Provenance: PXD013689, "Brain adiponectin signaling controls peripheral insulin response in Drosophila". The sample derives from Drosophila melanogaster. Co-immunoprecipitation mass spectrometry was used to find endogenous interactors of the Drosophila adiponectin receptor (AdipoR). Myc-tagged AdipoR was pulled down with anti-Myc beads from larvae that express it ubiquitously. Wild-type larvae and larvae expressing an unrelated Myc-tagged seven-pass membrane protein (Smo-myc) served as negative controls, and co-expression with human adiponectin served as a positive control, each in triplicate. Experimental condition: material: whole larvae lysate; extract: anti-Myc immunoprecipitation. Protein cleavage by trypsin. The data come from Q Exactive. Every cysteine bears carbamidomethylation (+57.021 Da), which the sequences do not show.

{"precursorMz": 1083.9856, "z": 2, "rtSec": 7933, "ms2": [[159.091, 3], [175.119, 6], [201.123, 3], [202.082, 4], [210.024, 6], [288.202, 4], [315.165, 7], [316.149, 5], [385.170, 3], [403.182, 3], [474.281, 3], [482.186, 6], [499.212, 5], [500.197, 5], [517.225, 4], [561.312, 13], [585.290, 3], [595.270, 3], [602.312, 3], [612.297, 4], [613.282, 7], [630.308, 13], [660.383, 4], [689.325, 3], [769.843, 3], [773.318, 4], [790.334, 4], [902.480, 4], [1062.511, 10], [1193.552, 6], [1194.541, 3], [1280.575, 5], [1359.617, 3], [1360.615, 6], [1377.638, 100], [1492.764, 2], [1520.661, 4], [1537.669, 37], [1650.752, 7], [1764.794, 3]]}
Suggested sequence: SDLSNLCPSMCNQVSWLR - 99%
Calculated monoisotopic mass: 2165.9656 Da | Precursor mass error: -4.1 ppm | Explained intensity: 90% | Bond coverage: 14 of 17 | Source protein: GH20802p (Dmel\CG2233, Q9W3L4) | Species: Drosophila melanogaster | Stretches of unproven order: S1-L3, N12-Q13
What each peak is: 1377.64: y11, 1537.67: y12, 630.31: b6, 561.31: y4, 1062.51: y8, 315.17: internal LSN, 1650.75: y13, 613.28: b6-NH3, 175.12: y1, 1193.55: y9, 1360.62: y11-NH3, 500.20: b5-NH3, 316.15: b3, 499.21: b5-H2O, 1280.58: y10, 902.48: y7, 517.23: b5, 288.20: y2, 202.08: internal SN, 612.30: b6-H2O, 790.33: b7, 773.32: b7-NH3, 660.38: y5, 385.17: b4-H2O, 474.28: y3, 403.18: b4, 1359.62: y11-H2O, 602.31: a6, 689.33: y11++, 201.12: internal LS, 1764.79: y14, 159.09: W immonium